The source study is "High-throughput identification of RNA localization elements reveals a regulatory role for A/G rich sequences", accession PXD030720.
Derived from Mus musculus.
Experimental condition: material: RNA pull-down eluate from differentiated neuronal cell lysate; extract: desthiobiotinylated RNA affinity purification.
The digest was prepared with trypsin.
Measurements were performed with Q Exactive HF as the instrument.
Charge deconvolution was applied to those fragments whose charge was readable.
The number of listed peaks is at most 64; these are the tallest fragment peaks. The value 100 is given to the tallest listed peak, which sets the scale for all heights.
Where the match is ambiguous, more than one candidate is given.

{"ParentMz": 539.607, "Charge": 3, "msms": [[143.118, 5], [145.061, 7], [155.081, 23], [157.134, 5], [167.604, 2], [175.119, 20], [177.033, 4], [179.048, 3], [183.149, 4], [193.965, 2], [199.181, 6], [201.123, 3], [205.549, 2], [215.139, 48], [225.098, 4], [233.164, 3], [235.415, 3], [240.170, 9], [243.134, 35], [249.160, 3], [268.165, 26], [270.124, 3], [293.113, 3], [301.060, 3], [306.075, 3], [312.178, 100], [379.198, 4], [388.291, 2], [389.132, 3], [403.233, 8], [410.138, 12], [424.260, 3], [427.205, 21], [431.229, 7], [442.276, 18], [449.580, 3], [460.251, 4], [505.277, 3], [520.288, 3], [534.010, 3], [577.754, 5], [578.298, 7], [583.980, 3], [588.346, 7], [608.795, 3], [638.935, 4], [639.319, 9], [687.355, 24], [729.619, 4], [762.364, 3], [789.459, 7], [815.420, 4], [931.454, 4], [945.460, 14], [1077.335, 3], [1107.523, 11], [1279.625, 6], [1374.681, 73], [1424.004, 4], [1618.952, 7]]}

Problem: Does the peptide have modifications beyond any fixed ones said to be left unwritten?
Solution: None.

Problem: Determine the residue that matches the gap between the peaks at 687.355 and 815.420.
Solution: The step is 128.065; glutamine (Q) has residue mass 128.059 and matches it.

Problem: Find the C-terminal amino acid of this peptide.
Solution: Arginine, written R.

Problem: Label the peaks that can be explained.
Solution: y1 (175.119) | y2 (312.178) | y3 (427.205) | y5 (687.355) | y6 (815.420) | y8 (1107.523) | y10 2+ (639.319) | y11 (1374.681) | b2 (243.134) | b4-H2O (379.198) | a2 (215.139) | PG internal (155.081) | PGL internal (268.165) | YE internal (293.113) | PGLY internal (431.229)

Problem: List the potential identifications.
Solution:
- IEPGLYEQFIDHR	almost certain, 99%